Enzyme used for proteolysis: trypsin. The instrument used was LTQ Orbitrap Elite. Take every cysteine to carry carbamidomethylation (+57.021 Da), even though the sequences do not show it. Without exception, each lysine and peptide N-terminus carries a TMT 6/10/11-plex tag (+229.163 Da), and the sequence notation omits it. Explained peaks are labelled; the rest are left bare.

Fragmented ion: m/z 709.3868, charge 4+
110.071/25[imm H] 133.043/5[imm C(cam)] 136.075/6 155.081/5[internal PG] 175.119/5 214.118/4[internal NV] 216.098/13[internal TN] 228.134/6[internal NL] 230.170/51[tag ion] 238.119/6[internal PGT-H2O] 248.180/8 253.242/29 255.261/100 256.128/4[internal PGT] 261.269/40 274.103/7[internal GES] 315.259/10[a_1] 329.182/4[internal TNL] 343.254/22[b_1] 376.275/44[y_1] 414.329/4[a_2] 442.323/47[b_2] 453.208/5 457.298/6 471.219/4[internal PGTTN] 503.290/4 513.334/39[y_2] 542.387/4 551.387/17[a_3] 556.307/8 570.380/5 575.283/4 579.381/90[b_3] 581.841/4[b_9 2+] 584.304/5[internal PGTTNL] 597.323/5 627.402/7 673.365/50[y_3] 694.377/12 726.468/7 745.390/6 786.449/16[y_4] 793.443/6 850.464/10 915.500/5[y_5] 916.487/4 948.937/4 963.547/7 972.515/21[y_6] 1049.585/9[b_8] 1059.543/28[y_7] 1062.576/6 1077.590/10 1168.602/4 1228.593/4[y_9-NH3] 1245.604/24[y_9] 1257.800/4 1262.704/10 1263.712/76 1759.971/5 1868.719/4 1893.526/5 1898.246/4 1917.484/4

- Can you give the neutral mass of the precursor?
  The neutral mass is 2833.518 Da, from (m/z − 1.00728) × 4.

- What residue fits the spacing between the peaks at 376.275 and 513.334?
  The difference is 137.059, which corresponds to histidine (H), residue mass 137.059.

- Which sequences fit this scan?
  IVHPGTTNLITNVGESGEICHK
Confidence: high

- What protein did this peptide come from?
  Uncharacterized protein (MGAL_10B016429, A0A8B6CE69), residues 395 to 416.

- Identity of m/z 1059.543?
  Ion y_7 is the peak at m/z 1059.543: the last 7 residues (SGEICHK), charge 1+.

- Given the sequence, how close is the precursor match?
  The m/z should be 709.3863 in theory, so the error is +0.7 ppm.